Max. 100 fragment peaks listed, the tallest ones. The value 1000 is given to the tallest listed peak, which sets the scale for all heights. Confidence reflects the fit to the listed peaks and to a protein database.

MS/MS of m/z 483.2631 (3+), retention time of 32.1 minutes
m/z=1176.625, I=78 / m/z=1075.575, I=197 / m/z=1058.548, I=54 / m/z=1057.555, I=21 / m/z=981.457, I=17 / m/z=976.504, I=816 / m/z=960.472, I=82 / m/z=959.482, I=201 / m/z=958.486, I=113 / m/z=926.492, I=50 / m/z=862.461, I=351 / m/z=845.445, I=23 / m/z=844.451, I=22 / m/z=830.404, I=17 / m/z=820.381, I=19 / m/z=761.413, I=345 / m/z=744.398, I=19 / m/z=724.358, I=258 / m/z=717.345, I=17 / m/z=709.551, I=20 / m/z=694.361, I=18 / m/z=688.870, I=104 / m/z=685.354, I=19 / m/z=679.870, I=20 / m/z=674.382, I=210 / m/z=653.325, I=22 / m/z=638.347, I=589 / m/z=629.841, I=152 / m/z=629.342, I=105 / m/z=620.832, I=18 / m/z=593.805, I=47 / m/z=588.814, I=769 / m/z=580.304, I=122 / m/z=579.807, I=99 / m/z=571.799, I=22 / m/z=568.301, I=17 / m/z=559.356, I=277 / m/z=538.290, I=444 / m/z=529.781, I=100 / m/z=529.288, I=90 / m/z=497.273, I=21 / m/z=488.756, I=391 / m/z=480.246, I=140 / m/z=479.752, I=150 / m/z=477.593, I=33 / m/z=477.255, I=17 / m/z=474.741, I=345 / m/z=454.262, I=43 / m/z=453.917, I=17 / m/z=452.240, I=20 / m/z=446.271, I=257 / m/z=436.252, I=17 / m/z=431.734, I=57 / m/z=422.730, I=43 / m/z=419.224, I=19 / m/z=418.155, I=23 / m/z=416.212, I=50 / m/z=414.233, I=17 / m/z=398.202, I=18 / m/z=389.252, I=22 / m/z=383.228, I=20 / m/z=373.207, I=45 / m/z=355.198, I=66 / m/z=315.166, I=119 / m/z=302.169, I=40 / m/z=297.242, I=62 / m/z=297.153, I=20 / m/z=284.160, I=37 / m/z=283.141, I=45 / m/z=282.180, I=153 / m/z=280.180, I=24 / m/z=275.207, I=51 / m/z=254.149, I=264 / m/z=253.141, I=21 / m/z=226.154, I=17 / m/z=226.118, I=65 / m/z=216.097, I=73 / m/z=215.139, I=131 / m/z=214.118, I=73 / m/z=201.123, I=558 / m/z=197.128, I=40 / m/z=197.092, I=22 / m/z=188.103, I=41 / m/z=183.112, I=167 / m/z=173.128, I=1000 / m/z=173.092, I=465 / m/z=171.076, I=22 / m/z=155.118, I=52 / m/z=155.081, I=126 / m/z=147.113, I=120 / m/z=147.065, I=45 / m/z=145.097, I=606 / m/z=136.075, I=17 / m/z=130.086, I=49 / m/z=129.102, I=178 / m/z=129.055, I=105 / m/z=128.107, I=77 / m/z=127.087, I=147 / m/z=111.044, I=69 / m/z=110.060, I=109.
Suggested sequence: ATVTVNTSDLGNKK (prob. 0.99)
Chemical formula: C60H106N18O23
Mass error: -0.2 ppm
Protein match: Inositol 1,4,5-trisphosphate-gated calcium channel ITPR1 (ITPR1, Q14643)
Residues: 1881-1894
Explained peaks:
  173.13 int. TV-CO
  976.50 y9
  588.81 y11^2
  145.10 a2
  638.35 y12^2
  201.12 int. TV
  173.09 b2
  538.29 y10^2
  488.76 y9^2
  862.46 y8
  761.41 y7
  559.36 y5
  254.15 b3-H2O
  446.27 y4
  674.38 y6
  959.48 y9-NH3
  1075.58 y10
  129.10 y1-H2O
  183.11 int. TV-H2O
  629.84 y12-NH3^2
  479.75 y9-H2O^2
  480.25 y9-NH3^2
  155.08 b2-H2O
  580.30 y11-NH3^2
  147.11 y1
  315.17 int. TVN
  958.49 y9-H2O
  629.34 y12-H2O^2
  688.87 y13^2
  529.78 y10-NH3^2
  579.81 y11-H2O^2
  529.29 y10-H2O^2
  1176.63 y11
  216.10 int. NT
  214.12 int. VN
  355.20 b4-H2O
  431.73 y8^2
  1058.55 y10-NH3
  275.21 y2
  416.21 int. TVNT
  130.09 y1-NH3
  373.21 b4
  454.26 b5-H2O
  422.73 y8-H2O^2
  188.10 int. NT-CO
  302.17 int. TVT
  284.16 int. TVT-H2O
  280.18 y5^2
  418.16 int. NTSD
  844.45 y8-H2O
  389.25 y3
  1057.56 y10-H2O
  679.87 y13-H2O^2
  297.15 int. TVN-H2O
  414.23 int. VTVN
  477.26 precursor-H2O^3

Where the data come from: The biological material was derived from Homo sapiens. Enzyme: trypsin. These are HCD spectra.